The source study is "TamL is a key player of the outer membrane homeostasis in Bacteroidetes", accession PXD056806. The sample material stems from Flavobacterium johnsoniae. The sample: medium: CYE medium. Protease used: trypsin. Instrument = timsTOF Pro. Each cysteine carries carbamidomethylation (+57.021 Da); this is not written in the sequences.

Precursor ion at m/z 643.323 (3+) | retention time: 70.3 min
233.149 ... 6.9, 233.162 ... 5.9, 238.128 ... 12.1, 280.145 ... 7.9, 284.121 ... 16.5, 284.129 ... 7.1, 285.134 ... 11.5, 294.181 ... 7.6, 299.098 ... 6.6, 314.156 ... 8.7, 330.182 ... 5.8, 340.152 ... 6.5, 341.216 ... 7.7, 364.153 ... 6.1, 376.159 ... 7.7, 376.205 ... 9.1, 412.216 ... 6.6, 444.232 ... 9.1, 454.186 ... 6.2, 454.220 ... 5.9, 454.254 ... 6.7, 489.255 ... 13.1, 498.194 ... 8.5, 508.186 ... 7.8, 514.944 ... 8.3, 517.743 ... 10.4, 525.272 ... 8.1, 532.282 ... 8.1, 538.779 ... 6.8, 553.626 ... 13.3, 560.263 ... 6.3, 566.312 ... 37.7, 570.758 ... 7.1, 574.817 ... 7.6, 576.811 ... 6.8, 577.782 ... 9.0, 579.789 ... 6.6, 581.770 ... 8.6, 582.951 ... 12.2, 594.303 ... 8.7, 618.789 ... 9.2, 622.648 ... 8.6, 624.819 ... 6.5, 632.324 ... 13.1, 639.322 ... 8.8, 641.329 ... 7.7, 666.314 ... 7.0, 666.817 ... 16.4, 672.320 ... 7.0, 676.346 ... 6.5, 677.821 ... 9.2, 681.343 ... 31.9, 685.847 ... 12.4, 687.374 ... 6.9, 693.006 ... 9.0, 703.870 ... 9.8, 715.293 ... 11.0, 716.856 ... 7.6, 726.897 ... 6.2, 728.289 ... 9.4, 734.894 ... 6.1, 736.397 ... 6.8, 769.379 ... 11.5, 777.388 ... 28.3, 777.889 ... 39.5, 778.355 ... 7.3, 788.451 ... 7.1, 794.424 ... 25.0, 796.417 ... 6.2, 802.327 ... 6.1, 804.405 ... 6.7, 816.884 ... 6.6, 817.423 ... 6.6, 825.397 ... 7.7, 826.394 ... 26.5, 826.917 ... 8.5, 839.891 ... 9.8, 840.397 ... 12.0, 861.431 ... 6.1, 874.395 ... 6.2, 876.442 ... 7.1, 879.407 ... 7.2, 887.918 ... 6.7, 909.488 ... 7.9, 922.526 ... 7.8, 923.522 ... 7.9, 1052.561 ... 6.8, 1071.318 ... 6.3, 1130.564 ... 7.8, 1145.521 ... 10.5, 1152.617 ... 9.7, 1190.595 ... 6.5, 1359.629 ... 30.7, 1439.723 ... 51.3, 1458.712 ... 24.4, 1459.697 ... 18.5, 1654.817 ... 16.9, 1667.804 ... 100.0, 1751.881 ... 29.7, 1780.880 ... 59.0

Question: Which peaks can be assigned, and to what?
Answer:
ion	m/z
y4	566.312
y5	681.343
y6	794.424
y7	922.526
y9	1152.617
y9 2+	576.811
y10 2+	641.329
y12	1439.723
y13 2+	777.388
y14	1667.804
y15	1780.880
y15 3+	594.303
b4	489.255
y10-H2O 2+	632.324
y14-H2O 2+	825.397
b13-NH3	1458.712
a2	233.162
y13 2+ iso1	777.889
y7 iso1	923.522

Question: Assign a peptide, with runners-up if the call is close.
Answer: {"FLNNASETEKIDLMFR": "99%"}